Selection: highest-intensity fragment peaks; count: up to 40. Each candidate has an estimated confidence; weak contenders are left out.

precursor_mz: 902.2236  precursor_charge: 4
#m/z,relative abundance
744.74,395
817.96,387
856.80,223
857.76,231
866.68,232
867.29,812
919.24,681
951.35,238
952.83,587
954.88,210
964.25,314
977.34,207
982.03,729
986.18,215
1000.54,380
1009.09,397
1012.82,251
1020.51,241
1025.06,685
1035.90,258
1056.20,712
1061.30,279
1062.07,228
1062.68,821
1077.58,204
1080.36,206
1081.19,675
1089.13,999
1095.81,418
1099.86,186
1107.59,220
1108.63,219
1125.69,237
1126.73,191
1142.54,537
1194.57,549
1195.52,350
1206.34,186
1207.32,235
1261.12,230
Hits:
1. DLIVEAINKAGYEGKIKIGLDVASSEFYVDGKY picked at isotope +1 | 0.50
2. DLIVEAIN[Deamidated]KAGYEGKIKIGLDVASSEFYVDGKY | 0.25
Precursor neutral mass: 3604.865 Da (M+1 peak)
Assigned peaks, assuming the first:
951.35,y26³⁺
954.88,b27³⁺
1009.09,b28³⁺
1012.82,y28³⁺
1020.51,y8
1107.59,y9
1194.57,y10
1195.52,y10 M+1
1206.34,b23²⁺

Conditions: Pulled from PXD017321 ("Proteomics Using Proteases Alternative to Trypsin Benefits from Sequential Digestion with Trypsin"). Biological source: Schizosaccharomyces pombe OY26. Sample details: strain: oy26; material: whole cell lysate; extract: in-gel digest with AspN. Proteins were subjected to digestion with Asp-N. Spectra from LTQ Orbitrap Elite, fragmentation method CID. The fragment scans are low resolution (about ±0.5 m/z).